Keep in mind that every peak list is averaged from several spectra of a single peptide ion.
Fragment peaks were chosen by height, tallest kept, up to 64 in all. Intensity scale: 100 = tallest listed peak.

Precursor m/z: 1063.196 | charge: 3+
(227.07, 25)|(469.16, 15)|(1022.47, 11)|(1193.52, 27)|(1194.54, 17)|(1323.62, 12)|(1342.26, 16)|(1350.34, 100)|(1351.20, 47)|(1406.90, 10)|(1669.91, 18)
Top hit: EFVLPEIEPDHIVSLFEGNSNLFWAER (60%)
Assigned peaks: y23(2+) 1350.34, y10 1193.52, y14 1669.91, y10 13C 1194.54, y8 1022.47, y24(2+) 1406.90

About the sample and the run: Organism of origin: Zea mays. Fragmented using HCD. Fragment tolerance: 0.5 m/z.